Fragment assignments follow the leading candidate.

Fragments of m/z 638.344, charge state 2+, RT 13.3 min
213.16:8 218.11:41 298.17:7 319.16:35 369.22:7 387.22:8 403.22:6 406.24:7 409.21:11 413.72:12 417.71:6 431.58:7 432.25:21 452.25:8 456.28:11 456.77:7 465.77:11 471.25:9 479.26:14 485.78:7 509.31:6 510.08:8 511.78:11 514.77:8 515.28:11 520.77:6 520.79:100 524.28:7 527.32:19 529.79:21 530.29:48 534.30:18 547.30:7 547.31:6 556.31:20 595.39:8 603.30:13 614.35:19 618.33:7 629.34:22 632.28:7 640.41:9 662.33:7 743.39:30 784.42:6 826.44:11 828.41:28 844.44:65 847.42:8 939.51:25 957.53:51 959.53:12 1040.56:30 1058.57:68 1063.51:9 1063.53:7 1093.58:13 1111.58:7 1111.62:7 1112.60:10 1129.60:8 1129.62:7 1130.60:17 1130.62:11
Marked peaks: 218.11 y2 +AQ, 319.16 y3 +T, 432.25 y4 +L, 662.33 y6 +ET, 1063.53 y10, 213.16 b2 +VI, 456.28 b4 +DK, 527.32 b5 +A, 614.35 b6 +S, 743.39 b7 +E, 844.44 b8 +T, 957.53 b9 +L, 479.26 b9++, 1058.57 b10 +T, 529.79 b10++, 1129.60 b11 +A, 515.28 y5-H2O, 509.31 b5-H2O, 826.44 b8-H2O, 413.72 b8-H2O++, 939.51 b9-H2O, 1040.56 b10-H2O, 520.79 b10-H2O++, 1111.58 b11-H2O, 1112.60 b11-NH3, 556.31 b11-H2O++, 629.34 precursor-H2O++, 387.22 internal TLTA
Top candidate: VIDKASETLTAQ
Assignment confidence: high
Next best: none close
Molecular formula: C54H94N14O21; Monoisotopic mass: 1274.6718 Da; Source protein: Apolipoprotein A-I (Apoa1, Q00623); Residues: 253-264; Residues the ladder does not order: V1-I2, D3-K4

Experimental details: organism=Mus musculus. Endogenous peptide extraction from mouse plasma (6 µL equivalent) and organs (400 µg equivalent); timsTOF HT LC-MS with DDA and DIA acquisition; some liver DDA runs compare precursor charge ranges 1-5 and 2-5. Experimental condition: material: plasma; extract: endogenous peptide extract. Enzyme field: none; sample not digested. Spectra were acquired on timsTOF HT.